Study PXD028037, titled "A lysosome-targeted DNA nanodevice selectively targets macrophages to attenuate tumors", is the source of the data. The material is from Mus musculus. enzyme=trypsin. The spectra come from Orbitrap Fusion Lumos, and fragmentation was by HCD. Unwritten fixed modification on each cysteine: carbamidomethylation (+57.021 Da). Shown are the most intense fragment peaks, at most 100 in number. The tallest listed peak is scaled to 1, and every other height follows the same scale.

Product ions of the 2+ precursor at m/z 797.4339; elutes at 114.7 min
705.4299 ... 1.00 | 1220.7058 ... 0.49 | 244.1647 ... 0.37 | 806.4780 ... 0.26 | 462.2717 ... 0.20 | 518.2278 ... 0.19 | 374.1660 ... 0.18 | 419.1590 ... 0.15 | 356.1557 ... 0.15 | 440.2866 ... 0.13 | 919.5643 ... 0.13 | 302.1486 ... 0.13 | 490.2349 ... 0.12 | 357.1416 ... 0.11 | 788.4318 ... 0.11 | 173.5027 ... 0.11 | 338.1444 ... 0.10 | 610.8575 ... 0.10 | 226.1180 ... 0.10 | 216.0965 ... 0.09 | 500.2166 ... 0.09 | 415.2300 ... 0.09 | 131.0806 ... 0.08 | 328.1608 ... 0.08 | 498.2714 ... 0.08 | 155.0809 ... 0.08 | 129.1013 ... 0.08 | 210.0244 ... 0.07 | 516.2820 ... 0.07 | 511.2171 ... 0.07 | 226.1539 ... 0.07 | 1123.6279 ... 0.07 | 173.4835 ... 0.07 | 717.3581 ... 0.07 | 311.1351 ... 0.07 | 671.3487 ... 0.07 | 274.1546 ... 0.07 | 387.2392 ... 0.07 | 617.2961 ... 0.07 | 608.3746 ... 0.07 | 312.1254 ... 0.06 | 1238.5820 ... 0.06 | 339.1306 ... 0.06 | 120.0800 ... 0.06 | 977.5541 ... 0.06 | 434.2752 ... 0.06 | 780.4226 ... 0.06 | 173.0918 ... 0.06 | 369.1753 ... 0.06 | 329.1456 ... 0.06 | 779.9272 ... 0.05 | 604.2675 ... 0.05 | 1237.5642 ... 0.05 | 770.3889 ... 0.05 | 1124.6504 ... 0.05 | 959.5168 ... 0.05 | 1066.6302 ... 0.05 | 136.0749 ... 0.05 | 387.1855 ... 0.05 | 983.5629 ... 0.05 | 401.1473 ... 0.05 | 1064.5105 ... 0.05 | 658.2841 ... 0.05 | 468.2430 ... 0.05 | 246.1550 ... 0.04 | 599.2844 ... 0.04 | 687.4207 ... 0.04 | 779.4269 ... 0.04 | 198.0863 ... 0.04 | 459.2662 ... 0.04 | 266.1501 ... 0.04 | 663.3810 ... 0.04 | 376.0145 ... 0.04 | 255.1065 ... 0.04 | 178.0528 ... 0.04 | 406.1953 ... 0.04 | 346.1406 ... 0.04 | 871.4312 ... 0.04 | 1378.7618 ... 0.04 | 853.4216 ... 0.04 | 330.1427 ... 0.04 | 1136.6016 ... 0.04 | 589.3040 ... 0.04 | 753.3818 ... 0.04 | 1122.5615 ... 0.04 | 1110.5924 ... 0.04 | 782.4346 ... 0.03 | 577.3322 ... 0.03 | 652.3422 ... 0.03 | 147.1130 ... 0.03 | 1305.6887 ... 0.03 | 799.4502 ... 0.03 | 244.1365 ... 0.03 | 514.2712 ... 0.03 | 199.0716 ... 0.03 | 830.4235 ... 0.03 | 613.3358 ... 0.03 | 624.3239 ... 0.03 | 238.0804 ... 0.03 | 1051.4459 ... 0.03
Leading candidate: QSGTPGFLTPPAPVPK
Chance of being right: 99%
Molecular formula: C74H116N18O21
Calculated monoisotopic mass: 1592.8562 Da
Precursor mass error: -1.9 ppm
Intensity explained: 53%
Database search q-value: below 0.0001
Protein's organism: Mus musculus
Fragment matches:
- 120.0800: F immonium
- 129.1013: y_1-18
- 147.1130: y_1
- 155.0809: PG internal
- 198.0863: b_2-18
- 199.0716: b_2-17
- 216.0965: b_2
- 226.1539: y_2-18
- 244.1647: y_2
- 255.1065: b_3-18
- 266.1501: PPA internal
- 302.1486: PGF internal
- 356.1557: b_4-18
- 357.1416: b_4-17
- 374.1660: b_4
- 440.2866: y_4
- 462.2717: PPAPV internal
- 511.2171: b_6-17
- 516.2820: PGFLT internal
- 608.3746: y_6
- 610.8575: y_12^2
- 613.3358: PGFLTP internal
- 658.2841: b_7-17
- 705.4299: y_7
- 770.3889: b_8-18
- 788.4318: p-18^2
- 806.4780: y_8
- 871.4312: b_9-18
- 919.5643: y_9
- 1066.6302: y_10
- 1220.7058: y_12
- 1378.7618: y_14